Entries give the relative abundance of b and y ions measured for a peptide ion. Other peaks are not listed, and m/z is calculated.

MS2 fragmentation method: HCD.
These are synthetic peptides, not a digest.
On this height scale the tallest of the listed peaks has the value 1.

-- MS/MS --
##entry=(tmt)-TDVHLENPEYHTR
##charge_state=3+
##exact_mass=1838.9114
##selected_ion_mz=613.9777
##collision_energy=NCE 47
[175.119,0.120] = y1
[276.167,0.050] = y2
[331.218,0.050] = b1
[341.690,0.120] = b4++
[398.232,0.010] = b5++
[413.226,0.040] = y3
[446.245,1.000] = b2
[462.753,0.010] = b6++
[545.313,0.590] = b3
[576.289,0.100] = y4
[682.372,0.090] = b4
[705.331,0.030] = y5
[802.384,0.100] = y6
[916.427,0.030] = y7
[1045.470,0.020] = y8
[1158.554,0.010] = y9

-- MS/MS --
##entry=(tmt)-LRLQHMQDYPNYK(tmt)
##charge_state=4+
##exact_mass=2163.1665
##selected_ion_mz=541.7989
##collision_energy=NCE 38
[293.190,0.010] = b5+++
[343.254,0.010] = b1
[370.753,0.020] = b4++
[375.721,0.080] = y4++
[376.276,0.320] = y1
[379.557,0.030] = b7+++
[417.899,0.160] = b8+++
[439.282,0.150] = b5++
[457.253,0.020] = y5++
[504.802,0.140] = b6++
[539.339,0.210] = y2
[568.832,0.120] = b7++
[626.345,1.000] = b8++
[653.382,0.150] = y3
[707.877,0.100] = b9++
[740.498,0.010] = b4
[750.435,0.090] = y4
[813.425,0.020] = b11++
[877.557,0.010] = b5

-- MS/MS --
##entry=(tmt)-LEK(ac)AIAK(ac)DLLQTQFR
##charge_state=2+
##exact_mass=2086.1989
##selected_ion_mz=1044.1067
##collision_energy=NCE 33
[175.119,0.470] = y1
[322.187,0.150] = y2
[343.254,0.910] = b1
[450.246,0.150] = y3
[472.297,1.000] = b2
[534.337,0.040] = b7++
[551.294,0.280] = y4
[591.850,0.100] = b8++
[642.402,0.850] = b3
[648.392,0.020] = b9++
[679.352,0.240] = y5
[713.440,0.920] = b4
[723.409,0.020] = y12++
[792.436,0.140] = y6
[819.487,0.020] = b12++
[826.524,0.670] = b5
[897.561,0.370] = b6
[905.520,0.770] = y7
[1020.547,0.220] = y8
[1067.666,0.170] = b7
[1182.693,0.300] = b8
[1190.653,0.160] = y9
[1261.690,0.250] = y10
[1295.777,0.080] = b9
[1374.774,0.100] = y11
[1408.861,0.060] = b10
[1445.811,0.100] = y12
[1536.920,0.030] = b11
[1615.917,0.040] = y13

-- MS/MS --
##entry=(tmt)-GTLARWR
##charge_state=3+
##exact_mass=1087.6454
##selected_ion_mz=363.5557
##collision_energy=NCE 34
[175.119,0.460] = y1
[259.153,0.020] = y3++
[287.192,0.150] = b1
[294.672,0.060] = y4++
[351.214,0.070] = y5++
[361.198,0.450] = y2
[364.734,0.380] = b5++
[388.239,1.000] = b2
[401.738,0.090] = y6++
[501.323,0.360] = b3
[517.299,0.010] = y3
[588.336,0.040] = y4

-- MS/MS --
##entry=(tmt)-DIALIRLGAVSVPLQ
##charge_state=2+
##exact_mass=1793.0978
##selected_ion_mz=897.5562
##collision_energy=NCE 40
[147.076,1.000] = y1
[260.160,0.690] = y2
[345.197,0.950] = b1
[357.213,0.590] = y3
[458.281,0.280] = b2
[529.318,0.440] = b3
[541.350,0.050] = b8++
[576.859,0.200] = y11++
[626.403,0.220] = b10++
[642.402,0.610] = b4
[669.919,0.800] = b11++
[719.453,0.170] = b12++
[755.486,0.260] = b5
[767.980,0.110] = b13++
[824.522,0.030] = b14++
[911.588,0.050] = b6
[1039.626,0.030] = y10
[1081.693,0.020] = b8
[1152.710,0.070] = y11
[1251.799,0.050] = b10
[1265.794,0.020] = y12
[1336.831,0.070] = y13
[1338.831,0.140] = b11
[1437.899,0.040] = b12
[1449.915,0.120] = y14